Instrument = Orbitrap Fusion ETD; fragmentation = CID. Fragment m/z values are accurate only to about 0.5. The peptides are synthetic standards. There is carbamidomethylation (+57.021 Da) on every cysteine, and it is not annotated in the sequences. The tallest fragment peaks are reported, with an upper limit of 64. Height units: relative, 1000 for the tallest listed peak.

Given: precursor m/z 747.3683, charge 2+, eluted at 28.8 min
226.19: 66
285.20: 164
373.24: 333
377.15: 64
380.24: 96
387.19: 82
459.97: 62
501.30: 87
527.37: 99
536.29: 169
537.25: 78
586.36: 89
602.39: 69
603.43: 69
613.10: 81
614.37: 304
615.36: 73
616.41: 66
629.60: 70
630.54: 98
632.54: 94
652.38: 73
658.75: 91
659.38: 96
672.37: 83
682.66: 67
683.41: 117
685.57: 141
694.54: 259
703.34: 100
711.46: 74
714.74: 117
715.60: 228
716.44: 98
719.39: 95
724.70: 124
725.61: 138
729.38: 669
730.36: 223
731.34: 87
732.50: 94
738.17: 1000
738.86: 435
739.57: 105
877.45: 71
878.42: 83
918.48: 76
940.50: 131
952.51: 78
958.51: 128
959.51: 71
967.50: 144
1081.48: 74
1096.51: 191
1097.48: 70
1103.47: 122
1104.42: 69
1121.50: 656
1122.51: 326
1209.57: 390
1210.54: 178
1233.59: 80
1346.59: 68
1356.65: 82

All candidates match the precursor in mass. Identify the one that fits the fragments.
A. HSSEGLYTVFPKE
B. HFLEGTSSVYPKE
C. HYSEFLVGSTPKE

Option: B; peptide: HFLEGTSSVYPKE. Matched b and y ion counts: 6 for A, 12 for B and 4 for C.

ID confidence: confident
Ion assignments:
m/z 285.20: b2
m/z 373.24: y3
m/z 380.24: b3-H2O
m/z 527.37: b4
m/z 536.29: y4
m/z 537.25: y4 13C
m/z 738.17: p-H2O^2
m/z 940.50: b9-H2O
m/z 958.51: b9
m/z 959.51: b9 13C
m/z 967.50: y9
m/z 1096.51: y10
m/z 1097.48: y10 13C
m/z 1103.47: b10-H2O
m/z 1104.42: b10-H2O 13C
m/z 1121.50: b10
m/z 1122.51: b10 13C
m/z 1209.57: y11
m/z 1210.54: y11 13C
m/z 1346.59: b12
m/z 1356.65: y12